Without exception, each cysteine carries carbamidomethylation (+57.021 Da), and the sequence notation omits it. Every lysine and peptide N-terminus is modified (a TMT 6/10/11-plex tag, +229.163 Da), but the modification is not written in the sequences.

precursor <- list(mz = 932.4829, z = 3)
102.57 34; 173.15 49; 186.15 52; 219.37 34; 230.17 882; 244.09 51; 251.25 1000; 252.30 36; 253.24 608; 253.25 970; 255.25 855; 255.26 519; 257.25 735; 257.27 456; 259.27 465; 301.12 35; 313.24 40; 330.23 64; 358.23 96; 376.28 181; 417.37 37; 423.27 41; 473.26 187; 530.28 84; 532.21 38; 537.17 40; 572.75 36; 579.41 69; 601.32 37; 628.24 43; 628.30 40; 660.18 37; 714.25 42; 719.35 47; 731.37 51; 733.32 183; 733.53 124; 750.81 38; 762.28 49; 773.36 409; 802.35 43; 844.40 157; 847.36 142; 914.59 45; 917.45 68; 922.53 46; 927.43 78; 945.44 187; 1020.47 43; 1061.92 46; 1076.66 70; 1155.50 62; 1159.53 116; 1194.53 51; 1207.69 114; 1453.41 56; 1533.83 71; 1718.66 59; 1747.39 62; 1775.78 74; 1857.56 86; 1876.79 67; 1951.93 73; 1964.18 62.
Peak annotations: {"tag ion": 230.17, "a1": 330.23, "b1": 358.23, "y1": 376.28, "b2": 473.26, "b3": 530.28, "b4": 601.32, "y2": 733.53, "b6": 773.36, "b7": 844.40, "a8": 917.45, "b8-H2O": 927.43, "b8": 945.44, "y5": 1076.66, "b10": 1159.53, "y6": 1207.69}
ID: QDGAGDATVN(deam)GTN(deam)GVMEVDKK
Est. probability: 0.95
Modified residues: deamidation on N10 and deamidation on N13 | Theoretical neutral mass: 2794.4263 Da | Matched intensity: 27% | Bonds covered: 12 of 20 | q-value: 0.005 | From protein: Uncharacterized protein (MGAL_10B002257, A0A8B6C2J1) | Protein positions: 186-206 | Order taken from the database: G5-D6, V9-N10, G11-V15, E17-D19

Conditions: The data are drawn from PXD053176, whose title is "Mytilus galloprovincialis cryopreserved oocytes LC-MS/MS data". Source species: Mytilus galloprovincialis. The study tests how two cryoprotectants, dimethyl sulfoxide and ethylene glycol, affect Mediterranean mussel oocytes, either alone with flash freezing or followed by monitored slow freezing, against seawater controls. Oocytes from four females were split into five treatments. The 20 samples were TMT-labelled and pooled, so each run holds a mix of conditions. Recorded for this sample: material: oocytes; multiplexed conditions: seawater control, DMSO 1.5 M, ethylene glycol 1.5 M, each cryoprotectant with flash freezing or monitored slow freezing; fraction: 3. Proteins were cut into peptides with trypsin. Instrument of acquisition: LTQ Orbitrap Elite.